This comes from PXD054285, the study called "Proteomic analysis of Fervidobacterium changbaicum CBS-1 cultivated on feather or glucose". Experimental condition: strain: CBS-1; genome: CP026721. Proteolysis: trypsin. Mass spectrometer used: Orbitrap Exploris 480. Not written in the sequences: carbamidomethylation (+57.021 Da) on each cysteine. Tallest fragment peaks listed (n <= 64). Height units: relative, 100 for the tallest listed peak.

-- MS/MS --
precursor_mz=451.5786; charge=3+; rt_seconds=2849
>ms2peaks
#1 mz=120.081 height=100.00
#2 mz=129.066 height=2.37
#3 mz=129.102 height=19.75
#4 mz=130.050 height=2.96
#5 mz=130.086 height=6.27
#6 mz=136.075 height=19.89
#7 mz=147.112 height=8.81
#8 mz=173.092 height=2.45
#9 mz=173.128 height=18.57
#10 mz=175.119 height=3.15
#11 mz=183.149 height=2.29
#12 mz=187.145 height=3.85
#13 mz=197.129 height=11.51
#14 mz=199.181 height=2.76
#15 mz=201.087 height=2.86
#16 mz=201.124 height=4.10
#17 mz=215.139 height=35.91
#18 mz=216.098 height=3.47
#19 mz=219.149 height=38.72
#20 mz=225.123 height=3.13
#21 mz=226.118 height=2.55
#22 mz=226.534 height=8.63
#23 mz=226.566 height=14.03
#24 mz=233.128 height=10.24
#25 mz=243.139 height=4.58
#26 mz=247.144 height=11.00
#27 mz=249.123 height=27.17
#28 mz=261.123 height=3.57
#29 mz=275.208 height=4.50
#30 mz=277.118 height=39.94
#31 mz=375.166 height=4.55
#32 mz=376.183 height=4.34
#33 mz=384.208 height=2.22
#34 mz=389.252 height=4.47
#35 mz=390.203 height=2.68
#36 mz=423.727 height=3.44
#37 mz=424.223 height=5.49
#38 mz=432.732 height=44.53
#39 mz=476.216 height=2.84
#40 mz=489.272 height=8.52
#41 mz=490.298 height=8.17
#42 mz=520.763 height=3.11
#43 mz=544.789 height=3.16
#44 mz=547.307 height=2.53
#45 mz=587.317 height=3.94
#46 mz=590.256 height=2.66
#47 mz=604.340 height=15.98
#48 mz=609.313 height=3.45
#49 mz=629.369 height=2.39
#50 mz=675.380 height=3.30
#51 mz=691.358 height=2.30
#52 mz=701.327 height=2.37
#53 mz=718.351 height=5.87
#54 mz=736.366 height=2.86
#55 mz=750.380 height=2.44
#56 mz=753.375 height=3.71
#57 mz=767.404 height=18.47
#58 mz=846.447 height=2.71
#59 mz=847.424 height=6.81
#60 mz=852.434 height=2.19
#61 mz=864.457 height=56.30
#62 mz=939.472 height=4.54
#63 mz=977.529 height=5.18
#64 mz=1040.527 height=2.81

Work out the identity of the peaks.
147.112 (y1); 275.208 (y2); 389.252 (y3); 490.298 (y4); 604.340 (y5); 767.404 (y6); 384.208 (y6 2+); 864.457 (y7); 432.732 (y7 2+); 977.529 (y8); 247.144 (b2); 376.183 (b3); 489.272 (b4); 129.102 (y1-H2O); 130.086 (y1-NH3); 587.317 (y5-NH3); 750.380 (y6-NH3); 846.447 (y7-H2O); 847.424 (y7-NH3); 423.727 (y7-H2O 2+); 424.223 (y7-NH3 2+); 544.789 (y9-H2O 2+); 219.149 (a2); 216.098 (internal NT); 233.128 (internal PY-CO); 249.123 (internal FE-CO); 261.123 (internal PY); 277.118 (internal FE); 375.166 (internal PYN); 390.203 (internal FEL); 476.216 (internal PYNT); 590.256 (internal PYNTN); 718.351 (internal PYNTNK); 120.081 (immonium F); 136.075 (immonium Y)

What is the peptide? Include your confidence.
VFELPYNTNKK
Confidence in the match: firm